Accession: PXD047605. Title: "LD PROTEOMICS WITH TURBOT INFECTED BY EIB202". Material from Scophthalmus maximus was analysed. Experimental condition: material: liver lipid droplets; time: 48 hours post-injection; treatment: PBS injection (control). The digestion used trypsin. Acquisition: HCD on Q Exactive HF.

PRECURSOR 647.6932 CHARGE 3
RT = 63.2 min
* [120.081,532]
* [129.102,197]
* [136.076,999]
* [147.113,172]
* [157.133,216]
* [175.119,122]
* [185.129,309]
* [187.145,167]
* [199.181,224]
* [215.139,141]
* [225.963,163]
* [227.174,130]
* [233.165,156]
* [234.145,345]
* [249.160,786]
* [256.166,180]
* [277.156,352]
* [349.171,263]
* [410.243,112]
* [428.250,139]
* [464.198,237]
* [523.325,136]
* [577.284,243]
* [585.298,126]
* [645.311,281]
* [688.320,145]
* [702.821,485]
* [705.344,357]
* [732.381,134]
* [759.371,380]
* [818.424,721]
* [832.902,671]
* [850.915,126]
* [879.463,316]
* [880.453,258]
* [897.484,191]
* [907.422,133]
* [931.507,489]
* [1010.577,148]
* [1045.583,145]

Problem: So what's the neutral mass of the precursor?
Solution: Neutral mass: 1940.058 Da; formula: (m/z − 1.00728) × 3.

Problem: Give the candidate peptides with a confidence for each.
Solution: IAAATIGNANILLQIDN[Deamidated]SK
Assignment confidence: 0.99

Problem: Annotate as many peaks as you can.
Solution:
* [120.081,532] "?"
* [129.102,197] "y1-H2O"
* [136.076,999] "?"
* [147.113,172] "y1"
* [157.133,216] "a2"
* [175.119,122] "?"
* [185.129,309] "b2"
* [187.145,167] "int. TI-CO"
* [199.181,224] "int. IL-CO"
* [215.139,141] "int. TI"
* [225.963,163] "?"
* [227.174,130] "int. IL"
* [233.165,156] "?"
* [234.145,345] "y2"
* [249.160,786] "?"
* [256.166,180] "b3"
* [277.156,352] "?"
* [349.171,263] "y3"
* [410.243,112] "b5-H2O"
* [428.250,139] "b5"
* [464.198,237] "y4"
* [523.325,136] "b6-H2O"
* [577.284,243] "y5"
* [585.298,126] "?"
* [645.311,281] "?"
* [688.320,145] "y6-NH3"
* [702.821,485] "?"
* [705.344,357] "y6"
* [732.381,134] "?"
* [759.371,380] "?"
* [818.424,721] "y7"
* [832.902,671] "?"
* [850.915,126] "?"
* [879.463,316] "b10-H2O"
* [880.453,258] "b10-NH3"
* [897.484,191] "b10"
* [907.422,133] "?"
* [931.507,489] "y8"
* [1010.577,148] "b11"
* [1045.583,145] "?"